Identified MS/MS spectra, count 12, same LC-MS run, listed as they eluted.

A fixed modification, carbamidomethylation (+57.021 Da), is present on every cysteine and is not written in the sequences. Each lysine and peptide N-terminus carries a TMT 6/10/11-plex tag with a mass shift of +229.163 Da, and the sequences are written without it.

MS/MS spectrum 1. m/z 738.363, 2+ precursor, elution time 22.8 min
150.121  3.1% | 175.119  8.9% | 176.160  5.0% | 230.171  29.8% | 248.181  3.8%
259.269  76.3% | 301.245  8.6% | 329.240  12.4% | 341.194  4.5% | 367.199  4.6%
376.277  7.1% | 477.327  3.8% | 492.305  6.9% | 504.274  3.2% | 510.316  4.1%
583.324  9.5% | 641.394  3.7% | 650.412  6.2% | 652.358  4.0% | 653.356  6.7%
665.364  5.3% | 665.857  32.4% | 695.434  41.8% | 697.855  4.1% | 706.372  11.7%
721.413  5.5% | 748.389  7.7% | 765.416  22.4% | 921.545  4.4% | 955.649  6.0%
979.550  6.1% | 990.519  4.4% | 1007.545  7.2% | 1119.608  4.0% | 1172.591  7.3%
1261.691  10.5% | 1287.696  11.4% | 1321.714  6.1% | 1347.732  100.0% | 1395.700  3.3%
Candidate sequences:
1) TRYDLEM[Oxidation]M[Oxidation]R (confidence 90%)
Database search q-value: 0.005 | Protein match: UvrABC system protein B (uvrB, P37954) | Precursor neutral mass: 1474.711 Da
Fragment annotation:
150.121  3.1% [none] | 175.119  8.9% [y1] | 176.160  5.0% [none] | 230.171  29.8% [whole tag] | 248.181  3.8% [none]
259.269  76.3% [none] | 301.245  8.6% [none] | 329.240  12.4% [none] | 341.194  4.5% [none] | 367.199  4.6% [none]
376.277  7.1% [none] | 477.327  3.8% [none] | 492.305  6.9% [none] | 504.274  3.2% [b6^2] | 510.316  4.1% [none]
583.324  9.5% [none] | 641.394  3.7% [none] | 650.412  6.2% [none] | 652.358  4.0% [none] | 653.356  6.7% [none]
665.364  5.3% [none] | 665.857  32.4% [none] | 695.434  41.8% [none] | 697.855  4.1% [none] | 706.372  11.7% [none]
721.413  5.5% [none] | 748.389  7.7% [b4-NH3] | 765.416  22.4% [b4] | 921.545  4.4% [none] | 955.649  6.0% [none]
979.550  6.1% [none] | 990.519  4.4% [b6-NH3] | 1007.545  7.2% [b6] | 1119.608  4.0% [none] | 1172.591  7.3% [none]
1261.691  10.5% [none] | 1287.696  11.4% [none] | 1321.714  6.1% [none] | 1347.732  100.0% [none] | 1395.700  3.3% [none]

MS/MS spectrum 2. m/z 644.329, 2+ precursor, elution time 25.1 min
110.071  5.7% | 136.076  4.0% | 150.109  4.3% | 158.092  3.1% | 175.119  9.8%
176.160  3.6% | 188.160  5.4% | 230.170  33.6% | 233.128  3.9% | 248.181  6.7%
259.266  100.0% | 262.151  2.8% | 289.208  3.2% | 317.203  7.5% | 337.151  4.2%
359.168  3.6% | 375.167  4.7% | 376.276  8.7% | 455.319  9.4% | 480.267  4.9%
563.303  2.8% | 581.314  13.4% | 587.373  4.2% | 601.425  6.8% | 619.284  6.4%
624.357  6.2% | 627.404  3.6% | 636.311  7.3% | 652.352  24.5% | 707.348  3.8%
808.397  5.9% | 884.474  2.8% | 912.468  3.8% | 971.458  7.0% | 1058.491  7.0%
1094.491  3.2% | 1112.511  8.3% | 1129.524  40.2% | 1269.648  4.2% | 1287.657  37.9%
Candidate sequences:
1) SYTAPYNSR (confidence 99%)
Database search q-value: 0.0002 | Protein match: DNA-directed RNA polymerase subunit beta' (rpoC, P37871) | Precursor neutral mass: 1286.643 Da
Fragment annotation:
110.071  5.7% [none] | 136.076  4.0% [immonium Y] | 150.109  4.3% [none] | 158.092  3.1% [y1-NH3] | 175.119  9.8% [y1]
176.160  3.6% [none] | 188.160  5.4% [none] | 230.170  33.6% [whole tag] | 233.128  3.9% [none] | 248.181  6.7% [none]
259.266  100.0% [none] | 262.151  2.8% [y2] | 289.208  3.2% [a1] | 317.203  7.5% [b1] | 337.151  4.2% [none]
359.168  3.6% [y3-NH3] | 375.167  4.7% [internal-PYN] | 376.276  8.7% [none] | 455.319  9.4% [none] | 480.267  4.9% [b2]
563.303  2.8% [b3-H2O] | 581.314  13.4% [b3] | 587.373  4.2% [none] | 601.425  6.8% [none] | 619.284  6.4% [y5-NH3]
624.357  6.2% [a4] | 627.404  3.6% [none] | 636.311  7.3% [y5] | 652.352  24.5% [b4] | 707.348  3.8% [y6]
808.397  5.9% [y7] | 884.474  2.8% [a6] | 912.468  3.8% [b6] | 971.458  7.0% [y8] | 1058.491  7.0% [none]
1094.491  3.2% [none] | 1112.511  8.3% [none] | 1129.524  40.2% [none] | 1269.648  4.2% [none] | 1287.657  37.9% [parent]

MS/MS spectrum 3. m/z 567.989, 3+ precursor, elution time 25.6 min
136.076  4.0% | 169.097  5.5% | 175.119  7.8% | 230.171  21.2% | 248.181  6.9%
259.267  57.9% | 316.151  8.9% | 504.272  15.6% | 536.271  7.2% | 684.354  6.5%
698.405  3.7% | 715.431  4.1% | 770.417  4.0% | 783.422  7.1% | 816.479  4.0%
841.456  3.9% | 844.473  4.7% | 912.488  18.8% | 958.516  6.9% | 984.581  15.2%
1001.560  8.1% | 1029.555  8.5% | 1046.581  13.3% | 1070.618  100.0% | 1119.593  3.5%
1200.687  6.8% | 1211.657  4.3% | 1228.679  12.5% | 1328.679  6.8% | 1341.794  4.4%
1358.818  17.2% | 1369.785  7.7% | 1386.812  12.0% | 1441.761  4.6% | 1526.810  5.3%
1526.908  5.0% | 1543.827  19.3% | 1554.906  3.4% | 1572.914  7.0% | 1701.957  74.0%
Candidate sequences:
1) SRLEENAKPAE (confidence 90%)
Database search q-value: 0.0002 | Protein match: Putative transport protein YueF (yueF, O32095) | Precursor neutral mass: 1700.945 Da
Fragment annotation:
136.076  4.0% [none] | 169.097  5.5% [none] | 175.119  7.8% [none] | 230.171  21.2% [whole tag] | 248.181  6.9% [none]
259.267  57.9% [none] | 316.151  8.9% [y3] | 504.272  15.6% [none] | 536.271  7.2% [none] | 684.354  6.5% [none]
698.405  3.7% [b4-NH3] | 715.431  4.1% [b4] | 770.417  4.0% [none] | 783.422  7.1% [none] | 816.479  4.0% [a5]
841.456  3.9% [y6-NH3] | 844.473  4.7% [b5] | 912.488  18.8% [none] | 958.516  6.9% [b6] | 984.581  15.2% [none]
1001.560  8.1% [a7] | 1029.555  8.5% [b7] | 1046.581  13.3% [none] | 1070.618  100.0% [none] | 1119.593  3.5% [none]
1200.687  6.8% [none] | 1211.657  4.3% [y9-H2O] | 1228.679  12.5% [none] | 1328.679  6.8% [none] | 1341.794  4.4% [none]
1358.818  17.2% [a8] | 1369.785  7.7% [b8-NH3] | 1386.812  12.0% [b8] | 1441.761  4.6% [none] | 1526.810  5.3% [none]
1526.908  5.0% [a10] | 1543.827  19.3% [none] | 1554.906  3.4% [b10] | 1572.914  7.0% [none] | 1701.957  74.0% [parent]

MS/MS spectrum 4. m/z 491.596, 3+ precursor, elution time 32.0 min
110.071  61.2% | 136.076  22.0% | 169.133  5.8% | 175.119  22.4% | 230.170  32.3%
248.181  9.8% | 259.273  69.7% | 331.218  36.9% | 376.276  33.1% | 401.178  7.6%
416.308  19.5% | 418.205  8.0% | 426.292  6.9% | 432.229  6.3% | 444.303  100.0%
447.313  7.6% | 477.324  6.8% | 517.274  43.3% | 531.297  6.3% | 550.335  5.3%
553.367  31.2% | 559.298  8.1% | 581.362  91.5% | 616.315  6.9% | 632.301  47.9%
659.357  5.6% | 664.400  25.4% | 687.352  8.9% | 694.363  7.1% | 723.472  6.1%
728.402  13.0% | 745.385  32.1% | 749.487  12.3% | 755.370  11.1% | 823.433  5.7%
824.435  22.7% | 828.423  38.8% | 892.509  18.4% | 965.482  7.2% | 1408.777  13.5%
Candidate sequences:
1) TIHM[Oxidation]IDVNER (confidence 99%)
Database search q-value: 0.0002 | Protein match: Uncharacterized protein YbxB (ybxB, P37872) | Precursor neutral mass: 1471.766 Da
Fragment annotation:
110.071  61.2% [immonium H] | 136.076  22.0% [none] | 169.133  5.8% [none] | 175.119  22.4% [y1] | 230.170  32.3% [whole tag]
248.181  9.8% [none] | 259.273  69.7% [none] | 331.218  36.9% [b1] | 376.276  33.1% [none] | 401.178  7.6% [y3-NH3]
416.308  19.5% [a2] | 418.205  8.0% [y3] | 426.292  6.9% [b2-H2O] | 432.229  6.3% [none] | 444.303  100.0% [b2]
447.313  7.6% [none] | 477.324  6.8% [none] | 517.274  43.3% [y4] | 531.297  6.3% [none] | 550.335  5.3% [none]
553.367  31.2% [a3] | 559.298  8.1% [none] | 581.362  91.5% [b3] | 616.315  6.9% [none] | 632.301  47.9% [y5]
659.357  5.6% [none] | 664.400  25.4% [b4-CH4SO] | 687.352  8.9% [none] | 694.363  7.1% [none] | 723.472  6.1% [none]
728.402  13.0% [b4] | 745.385  32.1% [y6] | 749.487  12.3% [none] | 755.370  11.1% [none] | 823.433  5.7% [none]
824.435  22.7% [none] | 828.423  38.8% [y7-CH4SO] | 892.509  18.4% [b6-CH4SO] | 965.482  7.2% [y8-CH4SO] | 1408.777  13.5% [none]

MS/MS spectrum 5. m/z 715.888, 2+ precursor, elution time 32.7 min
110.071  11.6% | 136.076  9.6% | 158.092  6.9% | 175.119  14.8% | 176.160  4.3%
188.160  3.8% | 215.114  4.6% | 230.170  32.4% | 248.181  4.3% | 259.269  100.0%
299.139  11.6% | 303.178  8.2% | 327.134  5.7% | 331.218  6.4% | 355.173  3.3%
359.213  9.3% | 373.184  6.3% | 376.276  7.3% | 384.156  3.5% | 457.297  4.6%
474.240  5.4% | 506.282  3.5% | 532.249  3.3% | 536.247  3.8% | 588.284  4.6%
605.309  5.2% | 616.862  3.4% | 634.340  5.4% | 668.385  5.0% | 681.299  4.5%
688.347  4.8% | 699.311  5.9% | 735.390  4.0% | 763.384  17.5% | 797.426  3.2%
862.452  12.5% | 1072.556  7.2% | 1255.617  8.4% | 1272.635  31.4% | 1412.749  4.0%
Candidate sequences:
1) EFQEVHSGIR (confidence 90%)
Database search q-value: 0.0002 | Protein match: Putative teichuronic acid biosynthesis glycosyltransferase TuaH (tuaH, O32267) | Precursor neutral mass: 1429.761 Da
Fragment annotation:
110.071  11.6% [immonium H] | 136.076  9.6% [none] | 158.092  6.9% [y1-NH3] | 175.119  14.8% [y1] | 176.160  4.3% [none]
188.160  3.8% [none] | 215.114  4.6% [none] | 230.170  32.4% [whole tag] | 248.181  4.3% [none] | 259.269  100.0% [none]
299.139  11.6% [none] | 303.178  8.2% [none] | 327.134  5.7% [none] | 331.218  6.4% [a1] | 355.173  3.3% [none]
359.213  9.3% [b1] | 373.184  6.3% [none] | 376.276  7.3% [none] | 384.156  3.5% [none] | 457.297  4.6% [none]
474.240  5.4% [none] | 506.282  3.5% [b2] | 532.249  3.3% [none] | 536.247  3.8% [none] | 588.284  4.6% [none]
605.309  5.2% [none] | 616.862  3.4% [none] | 634.340  5.4% [b3] | 668.385  5.0% [y6] | 681.299  4.5% [none]
688.347  4.8% [none] | 699.311  5.9% [none] | 735.390  4.0% [a4] | 763.384  17.5% [b4] | 797.426  3.2% [y7]
862.452  12.5% [b5] | 1072.556  7.2% [y9] | 1255.617  8.4% [none] | 1272.635  31.4% [none] | 1412.749  4.0% [none]

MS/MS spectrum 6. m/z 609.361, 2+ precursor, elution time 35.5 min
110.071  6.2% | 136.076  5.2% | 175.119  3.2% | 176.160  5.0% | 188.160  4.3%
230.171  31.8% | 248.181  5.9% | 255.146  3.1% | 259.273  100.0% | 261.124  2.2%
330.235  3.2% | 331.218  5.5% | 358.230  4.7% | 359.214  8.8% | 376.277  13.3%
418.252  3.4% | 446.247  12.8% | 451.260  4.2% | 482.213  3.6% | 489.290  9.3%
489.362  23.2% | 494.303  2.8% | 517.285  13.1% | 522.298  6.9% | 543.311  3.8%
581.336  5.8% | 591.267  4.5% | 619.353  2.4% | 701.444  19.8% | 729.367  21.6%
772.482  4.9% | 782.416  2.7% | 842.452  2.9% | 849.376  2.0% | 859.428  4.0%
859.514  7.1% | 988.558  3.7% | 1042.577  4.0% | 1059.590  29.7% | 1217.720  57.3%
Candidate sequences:
1) ESAPDLK (confidence 99%)
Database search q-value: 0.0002 | Protein match: tRNA hydroxylation protein P2 (trhP2, O32035) | Precursor neutral mass: 1216.707 Da
Fragment annotation:
110.071  6.2% [none] | 136.076  5.2% [none] | 175.119  3.2% [none] | 176.160  5.0% [none] | 188.160  4.3% [none]
230.171  31.8% [whole tag] | 248.181  5.9% [none] | 255.146  3.1% [none] | 259.273  100.0% [none] | 261.124  2.2% [none]
330.235  3.2% [none] | 331.218  5.5% [a1] | 358.230  4.7% [none] | 359.214  8.8% [b1] | 376.277  13.3% [y1]
418.252  3.4% [a2] | 446.247  12.8% [b2] | 451.260  4.2% [none] | 482.213  3.6% [none] | 489.290  9.3% [a3]
489.362  23.2% [y2] | 494.303  2.8% [none] | 517.285  13.1% [b3] | 522.298  6.9% [none] | 543.311  3.8% [none]
581.336  5.8% [none] | 591.267  4.5% [none] | 619.353  2.4% [none] | 701.444  19.8% [y4] | 729.367  21.6% [b5]
772.482  4.9% [y5] | 782.416  2.7% [none] | 842.452  2.9% [b6] | 849.376  2.0% [none] | 859.428  4.0% [none]
859.514  7.1% [y6] | 988.558  3.7% [none] | 1042.577  4.0% [none] | 1059.590  29.7% [none] | 1217.720  57.3% [parent]

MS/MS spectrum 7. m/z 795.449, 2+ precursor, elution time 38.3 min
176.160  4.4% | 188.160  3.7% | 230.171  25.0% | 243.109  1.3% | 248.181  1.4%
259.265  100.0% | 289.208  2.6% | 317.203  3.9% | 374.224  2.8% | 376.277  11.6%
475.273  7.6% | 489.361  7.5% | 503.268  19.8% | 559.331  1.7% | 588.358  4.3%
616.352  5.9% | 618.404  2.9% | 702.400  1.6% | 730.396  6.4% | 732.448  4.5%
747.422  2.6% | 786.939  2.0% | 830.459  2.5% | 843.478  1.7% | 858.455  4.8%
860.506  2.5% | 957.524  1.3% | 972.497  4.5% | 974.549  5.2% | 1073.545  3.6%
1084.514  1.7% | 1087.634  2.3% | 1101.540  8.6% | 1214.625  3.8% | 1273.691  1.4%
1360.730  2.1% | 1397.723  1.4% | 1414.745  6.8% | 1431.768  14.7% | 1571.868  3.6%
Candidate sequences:
1) SGEINQNELK (confidence 99%)
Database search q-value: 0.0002 | Protein match: UPF0053 protein YrkA (yrkA, P54428) | Precursor neutral mass: 1588.883 Da
Fragment annotation:
176.160  4.4% [none] | 188.160  3.7% [none] | 230.171  25.0% [whole tag] | 243.109  1.3% [none] | 248.181  1.4% [none]
259.265  100.0% [none] | 289.208  2.6% [a1] | 317.203  3.9% [b1] | 374.224  2.8% [b2] | 376.277  11.6% [y1]
475.273  7.6% [a3] | 489.361  7.5% [y2] | 503.268  19.8% [b3] | 559.331  1.7% [none] | 588.358  4.3% [a4]
616.352  5.9% [b4] | 618.404  2.9% [y3] | 702.400  1.6% [a5] | 730.396  6.4% [b5] | 732.448  4.5% [y4]
747.422  2.6% [none] | 786.939  2.0% [parent-NH3^2] | 830.459  2.5% [a6] | 843.478  1.7% [y5-NH3] | 858.455  4.8% [b6]
860.506  2.5% [y5] | 957.524  1.3% [y6-NH3] | 972.497  4.5% [b7] | 974.549  5.2% [y6] | 1073.545  3.6% [a8]
1084.514  1.7% [b8-NH3] | 1087.634  2.3% [y7] | 1101.540  8.6% [b8] | 1214.625  3.8% [b9] | 1273.691  1.4% [y9]
1360.730  2.1% [none] | 1397.723  1.4% [none] | 1414.745  6.8% [none] | 1431.768  14.7% [none] | 1571.868  3.6% [none]

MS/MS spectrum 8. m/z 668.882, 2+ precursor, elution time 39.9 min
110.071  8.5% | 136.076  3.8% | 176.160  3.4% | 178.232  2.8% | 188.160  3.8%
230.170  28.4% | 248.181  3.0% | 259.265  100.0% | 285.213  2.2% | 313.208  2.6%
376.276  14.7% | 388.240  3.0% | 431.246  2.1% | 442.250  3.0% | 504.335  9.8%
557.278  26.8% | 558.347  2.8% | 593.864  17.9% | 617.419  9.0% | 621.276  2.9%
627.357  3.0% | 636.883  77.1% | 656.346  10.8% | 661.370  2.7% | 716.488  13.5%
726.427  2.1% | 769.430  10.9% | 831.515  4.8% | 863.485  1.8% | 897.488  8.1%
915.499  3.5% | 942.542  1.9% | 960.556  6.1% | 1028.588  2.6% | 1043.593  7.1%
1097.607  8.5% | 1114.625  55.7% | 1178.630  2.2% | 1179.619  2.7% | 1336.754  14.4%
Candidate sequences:
1) M[Oxidation]EDVLQK (confidence 90%)
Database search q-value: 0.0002 | Protein match: Manganese-binding lipoprotein MntA (mntA, O34385) | Precursor neutral mass: 1335.749 Da
Fragment annotation:
110.071  8.5% [none] | 136.076  3.8% [none] | 176.160  3.4% [none] | 178.232  2.8% [none] | 188.160  3.8% [none]
230.170  28.4% [whole tag] | 248.181  3.0% [none] | 259.265  100.0% [none] | 285.213  2.2% [none] | 313.208  2.6% [none]
376.276  14.7% [y1] | 388.240  3.0% [none] | 431.246  2.1% [none] | 442.250  3.0% [b2-CH4SO] | 504.335  9.8% [y2]
557.278  26.8% [b3-CH4SO] | 558.347  2.8% [none] | 593.864  17.9% [none] | 617.419  9.0% [y3] | 621.276  2.9% [b3]
627.357  3.0% [none] | 636.883  77.1% [parent-CH4SO^2] | 656.346  10.8% [b4-CH4SO] | 661.370  2.7% [none] | 716.488  13.5% [y4]
726.427  2.1% [none] | 769.430  10.9% [b5-CH4SO] | 831.515  4.8% [y5] | 863.485  1.8% [none] | 897.488  8.1% [b6-CH4SO]
915.499  3.5% [none] | 942.542  1.9% [y6-H2O] | 960.556  6.1% [y6] | 1028.588  2.6% [none] | 1043.593  7.1% [none]
1097.607  8.5% [none] | 1114.625  55.7% [none] | 1178.630  2.2% [none] | 1179.619  2.7% [none] | 1336.754  14.4% [parent]

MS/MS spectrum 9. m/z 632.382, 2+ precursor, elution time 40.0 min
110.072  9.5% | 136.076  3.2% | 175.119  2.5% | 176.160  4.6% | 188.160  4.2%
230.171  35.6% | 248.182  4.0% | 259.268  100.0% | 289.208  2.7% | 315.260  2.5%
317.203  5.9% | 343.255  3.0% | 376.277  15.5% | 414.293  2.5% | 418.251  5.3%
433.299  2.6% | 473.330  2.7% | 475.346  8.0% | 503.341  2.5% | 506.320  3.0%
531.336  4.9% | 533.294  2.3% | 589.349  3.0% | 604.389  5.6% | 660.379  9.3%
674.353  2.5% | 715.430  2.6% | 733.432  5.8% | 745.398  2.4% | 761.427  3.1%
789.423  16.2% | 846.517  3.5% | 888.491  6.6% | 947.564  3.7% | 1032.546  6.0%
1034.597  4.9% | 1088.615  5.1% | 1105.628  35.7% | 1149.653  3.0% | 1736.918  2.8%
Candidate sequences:
1) STLEEVK (confidence 99%)
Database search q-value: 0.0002 | Protein match: GTPase HflX (hflX, P94478) | Precursor neutral mass: 1262.749 Da
Fragment annotation:
110.072  9.5% [none] | 136.076  3.2% [none] | 175.119  2.5% [none] | 176.160  4.6% [none] | 188.160  4.2% [none]
230.171  35.6% [whole tag] | 248.182  4.0% [none] | 259.268  100.0% [none] | 289.208  2.7% [a1] | 315.260  2.5% [none]
317.203  5.9% [b1] | 343.255  3.0% [none] | 376.277  15.5% [y1] | 414.293  2.5% [none] | 418.251  5.3% [b2]
433.299  2.6% [none] | 473.330  2.7% [none] | 475.346  8.0% [y2] | 503.341  2.5% [a3] | 506.320  3.0% [none]
531.336  4.9% [b3] | 533.294  2.3% [none] | 589.349  3.0% [none] | 604.389  5.6% [y3] | 660.379  9.3% [b4]
674.353  2.5% [none] | 715.430  2.6% [none] | 733.432  5.8% [y4] | 745.398  2.4% [none] | 761.427  3.1% [a5]
789.423  16.2% [b5] | 846.517  3.5% [y5] | 888.491  6.6% [b6] | 947.564  3.7% [y6] | 1032.546  6.0% [none]
1034.597  4.9% [none] | 1088.615  5.1% [none] | 1105.628  35.7% [none] | 1149.653  3.0% [none] | 1736.918  2.8% [none]

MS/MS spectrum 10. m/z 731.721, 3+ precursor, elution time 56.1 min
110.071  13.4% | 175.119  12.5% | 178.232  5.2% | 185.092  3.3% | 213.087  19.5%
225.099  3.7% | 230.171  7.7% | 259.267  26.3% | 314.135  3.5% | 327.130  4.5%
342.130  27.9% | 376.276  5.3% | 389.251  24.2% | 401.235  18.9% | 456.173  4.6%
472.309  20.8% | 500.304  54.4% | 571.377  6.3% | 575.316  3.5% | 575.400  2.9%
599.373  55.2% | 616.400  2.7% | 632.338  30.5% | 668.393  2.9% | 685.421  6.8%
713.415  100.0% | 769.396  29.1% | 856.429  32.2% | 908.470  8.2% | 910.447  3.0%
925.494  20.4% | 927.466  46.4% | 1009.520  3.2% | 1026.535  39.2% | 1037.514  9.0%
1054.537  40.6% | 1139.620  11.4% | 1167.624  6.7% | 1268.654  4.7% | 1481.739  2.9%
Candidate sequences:
1) GNVVNPDEIVASHGADTLR (confidence 99%)
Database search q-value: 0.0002 | Protein match: Leucine--tRNA ligase (leuS, P36430) | Precursor neutral mass: 2192.141 Da
Fragment annotation:
110.071  13.4% [immonium H] | 175.119  12.5% [y1] | 178.232  5.2% [none] | 185.092  3.3% [internal-PD-CO] | 213.087  19.5% [internal-PD]
225.099  3.7% [internal-SH] | 230.171  7.7% [whole tag] | 259.267  26.3% [none] | 314.135  3.5% [none] | 327.130  4.5% [internal-NPD]
342.130  27.9% [internal-PDE] | 376.276  5.3% [none] | 389.251  24.2% [y3] | 401.235  18.9% [b2] | 456.173  4.6% [internal-NPDE]
472.309  20.8% [a3] | 500.304  54.4% [b3] | 571.377  6.3% [a4] | 575.316  3.5% [y5] | 575.400  2.9% [none]
599.373  55.2% [b4] | 616.400  2.7% [none] | 632.338  30.5% [y6] | 668.393  2.9% [none] | 685.421  6.8% [a5]
713.415  100.0% [b5] | 769.396  29.1% [y7] | 856.429  32.2% [y8] | 908.470  8.2% [b7-NH3] | 910.447  3.0% [y9-NH3]
925.494  20.4% [b7] | 927.466  46.4% [y9] | 1009.520  3.2% [none] | 1026.535  39.2% [y10] | 1037.514  9.0% [b8-NH3]
1054.537  40.6% [b8] | 1139.620  11.4% [y11] | 1167.624  6.7% [b9] | 1268.654  4.7% [y12] | 1481.739  2.9% [none]

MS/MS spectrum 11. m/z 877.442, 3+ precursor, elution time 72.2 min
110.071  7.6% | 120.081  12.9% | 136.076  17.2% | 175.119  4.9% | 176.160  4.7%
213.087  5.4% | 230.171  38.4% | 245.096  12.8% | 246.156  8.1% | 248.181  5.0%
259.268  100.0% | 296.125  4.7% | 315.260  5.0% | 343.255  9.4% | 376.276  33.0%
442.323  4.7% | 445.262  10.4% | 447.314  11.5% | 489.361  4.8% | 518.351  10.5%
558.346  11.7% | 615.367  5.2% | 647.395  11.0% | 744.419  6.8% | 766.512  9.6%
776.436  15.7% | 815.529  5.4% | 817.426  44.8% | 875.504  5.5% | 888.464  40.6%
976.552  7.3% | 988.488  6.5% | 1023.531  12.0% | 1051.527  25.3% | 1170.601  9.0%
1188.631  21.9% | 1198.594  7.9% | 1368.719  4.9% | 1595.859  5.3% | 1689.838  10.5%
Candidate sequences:
1) GSALGSDAYFPM[Oxidation]PDTVEEAAK (confidence 99%)
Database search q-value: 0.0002 | Protein match: Bifunctional purine biosynthesis protein PurH (purH, P12048) | Precursor neutral mass: 2629.304 Da
Fragment annotation:
110.071  7.6% [none] | 120.081  12.9% [immonium F] | 136.076  17.2% [immonium Y] | 175.119  4.9% [none] | 176.160  4.7% [none]
213.087  5.4% [internal-PD] | 230.171  38.4% [whole tag] | 245.096  12.8% [internal-PM[Oxidation]] | 246.156  8.1% [none] | 248.181  5.0% [none]
259.268  100.0% [none] | 296.125  4.7% [none] | 315.260  5.0% [none] | 343.255  9.4% [none] | 376.276  33.0% [y1]
442.323  4.7% [none] | 445.262  10.4% [b3] | 447.314  11.5% [y2] | 489.361  4.8% [none] | 518.351  10.5% [y3]
558.346  11.7% [b4] | 615.367  5.2% [b5] | 647.395  11.0% [y4] | 744.419  6.8% [none] | 766.512  9.6% [none]
776.436  15.7% [y5] | 815.529  5.4% [none] | 817.426  44.8% [b7] | 875.504  5.5% [y6] | 888.464  40.6% [b8]
976.552  7.3% [y7] | 988.488  6.5% [none] | 1023.531  12.0% [a9] | 1051.527  25.3% [b9] | 1170.601  9.0% [a10]
1188.631  21.9% [y9] | 1198.594  7.9% [b10] | 1368.719  4.9% [y11-CH4SO] | 1595.859  5.3% [none] | 1689.838  10.5% [none]

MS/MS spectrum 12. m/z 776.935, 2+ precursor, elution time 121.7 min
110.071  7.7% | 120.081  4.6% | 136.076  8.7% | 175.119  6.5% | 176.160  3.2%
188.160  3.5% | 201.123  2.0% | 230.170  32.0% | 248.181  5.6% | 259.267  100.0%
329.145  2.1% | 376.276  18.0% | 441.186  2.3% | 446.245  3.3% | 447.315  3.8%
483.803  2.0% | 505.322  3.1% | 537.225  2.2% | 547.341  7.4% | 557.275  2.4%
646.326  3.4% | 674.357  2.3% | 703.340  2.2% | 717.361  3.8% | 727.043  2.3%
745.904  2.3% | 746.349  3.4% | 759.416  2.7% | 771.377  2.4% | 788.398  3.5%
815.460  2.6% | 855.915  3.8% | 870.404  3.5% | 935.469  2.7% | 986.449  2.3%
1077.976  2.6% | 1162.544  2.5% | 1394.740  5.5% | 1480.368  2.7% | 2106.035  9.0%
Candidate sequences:
1) TDEAAAFIEK (confidence 99%)
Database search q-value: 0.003 | Protein match: Uncharacterized oxidoreductase YvrD (yvrD, O34782) | Precursor neutral mass: 1551.855 Da
Fragment annotation:
110.071  7.7% [none] | 120.081  4.6% [immonium F] | 136.076  8.7% [none] | 175.119  6.5% [none] | 176.160  3.2% [none]
188.160  3.5% [none] | 201.123  2.0% [none] | 230.170  32.0% [whole tag] | 248.181  5.6% [none] | 259.267  100.0% [none]
329.145  2.1% [none] | 376.276  18.0% [y1] | 441.186  2.3% [none] | 446.245  3.3% [b2] | 447.315  3.8% [none]
483.803  2.0% [none] | 505.322  3.1% [y2] | 537.225  2.2% [none] | 547.341  7.4% [none] | 557.275  2.4% [b3-H2O]
646.326  3.4% [b4] | 674.357  2.3% [none] | 703.340  2.2% [none] | 717.361  3.8% [b5] | 727.043  2.3% [none]
745.904  2.3% [none] | 746.349  3.4% [none] | 759.416  2.7% [none] | 771.377  2.4% [none] | 788.398  3.5% [b6]
815.460  2.6% [none] | 855.915  3.8% [none] | 870.404  3.5% [none] | 935.469  2.7% [b7] | 986.449  2.3% [none]
1077.976  2.6% [none] | 1162.544  2.5% [none] | 1394.740  5.5% [none] | 1480.368  2.7% [none] | 2106.035  9.0% [none]

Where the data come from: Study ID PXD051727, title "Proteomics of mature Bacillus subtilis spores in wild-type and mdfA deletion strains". This sample is of Bacillus subtilis PY79 origin. Conditions of this sample: strain: PY79; material: mature spores; extract: high pH reversed-phase peptide fraction; fraction: 2. Digestion protease: trypsin. Spectrometer: Orbitrap Fusion.